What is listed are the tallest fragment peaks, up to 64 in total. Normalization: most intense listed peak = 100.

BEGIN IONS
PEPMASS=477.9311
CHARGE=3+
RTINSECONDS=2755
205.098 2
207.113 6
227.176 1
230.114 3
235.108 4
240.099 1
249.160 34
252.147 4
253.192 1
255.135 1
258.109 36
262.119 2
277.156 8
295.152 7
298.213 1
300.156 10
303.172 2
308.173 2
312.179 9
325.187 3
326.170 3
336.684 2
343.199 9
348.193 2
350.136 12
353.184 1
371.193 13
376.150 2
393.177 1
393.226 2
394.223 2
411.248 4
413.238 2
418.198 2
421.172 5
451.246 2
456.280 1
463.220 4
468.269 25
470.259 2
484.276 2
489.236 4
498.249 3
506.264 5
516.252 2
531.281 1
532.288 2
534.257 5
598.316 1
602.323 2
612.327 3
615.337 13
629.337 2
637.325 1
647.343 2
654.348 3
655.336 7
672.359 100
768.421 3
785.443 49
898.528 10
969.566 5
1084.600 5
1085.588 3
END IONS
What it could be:
  LYADALIGFGVHR (0.99)
Elemental formula: C67H102N18O17
Theoretical neutral mass: 1430.7670 Da
Error: +3.1 ppm
Protein match: Carboxylic ester hydrolase (LOC113509382, A0ABM3MDG1)
Location: 461-473
Protein's organism: Galleria mellonella
Measured neutral mass: 1430.771 Da
Order taken from the database: L1-Y2
Identified fragments:
205.10: internal GF
207.11: internal YA-CO
227.18: internal LI
235.11: internal YA
249.16: a2
258.11: internal ADA
262.12: internal GFG
277.16: b2
295.15: y2-NH3
298.21: internal ALI
300.16: internal DAL
308.17: y5(2+)
312.18: y2
336.68: y6(2+)
348.19: b3
350.14: internal YAD
371.19: internal ADAL
393.23: y7(2+)
394.22: y3-NH3
411.25: y3
413.24: internal DALI
421.17: internal YADA
451.25: y4-NH3
463.22: b4
468.27: y4
506.26: a5
516.25: b5-H2O
534.26: b5
598.32: y5-NH3
615.34: y5
629.34: b12(2+)
647.34: b6
655.34: y6-NH3
672.36: y6
768.42: y7-NH3
785.44: y7
898.53: y8
969.57: y9
1084.60: y10

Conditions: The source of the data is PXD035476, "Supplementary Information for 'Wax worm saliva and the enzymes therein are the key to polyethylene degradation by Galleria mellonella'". Sampled organism(s): Galleria mellonella. Digestion: trypsin. Data were collected on Q Exactive HF.